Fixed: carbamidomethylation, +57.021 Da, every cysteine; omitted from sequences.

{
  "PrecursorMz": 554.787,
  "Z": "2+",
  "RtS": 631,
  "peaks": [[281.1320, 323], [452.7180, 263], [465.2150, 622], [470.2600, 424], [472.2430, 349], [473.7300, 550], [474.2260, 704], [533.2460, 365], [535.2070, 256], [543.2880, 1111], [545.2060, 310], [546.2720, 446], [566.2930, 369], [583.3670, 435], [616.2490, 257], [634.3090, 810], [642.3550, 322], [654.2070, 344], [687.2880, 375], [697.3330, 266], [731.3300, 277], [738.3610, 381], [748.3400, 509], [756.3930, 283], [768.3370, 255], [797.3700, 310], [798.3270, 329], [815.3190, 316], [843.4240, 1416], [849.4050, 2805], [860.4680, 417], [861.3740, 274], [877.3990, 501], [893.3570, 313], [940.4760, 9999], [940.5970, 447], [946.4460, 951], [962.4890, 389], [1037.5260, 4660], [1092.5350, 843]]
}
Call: APPSNVAEAPR [99%]
Modified residues: none
Calculated mass: 1107.5673 Da
Intensity explained: 55%
Cleavages seen: 7 of 10
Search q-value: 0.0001
Protein match: DUF8035 domain-containing protein (PDIGIT_LOCUS14308, A0A9W4UUS5)
Organism: Periconia digitata
Residues whose order the peaks leave open: E8-R11
Ion assignments: y4 at 472.2430, y5 at 543.2880, p-NH3^2 at 546.2720, b6 at 566.2930, y6 at 642.3550, y7 at 756.3930, y8 at 843.4240, y9 at 940.4760, y10 at 1037.5260

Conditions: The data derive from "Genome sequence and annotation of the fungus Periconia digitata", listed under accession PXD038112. The sample was taken from Periconia digitata. Mycelium ground in liquid nitrogen, sequential Tris/NaCl/urea/guanidine extraction, reduction, alkylation, trypsin digestion, C18 cleanup; nanoUHPLC timsTOF Pro PASEF DDA, Aurora C18 column, 57 min gradient. Sample conditions: strain: Y3 (CNCM I-4278); material: mycelium. Enzyme: trypsin. The instrument was timsTOF Pro.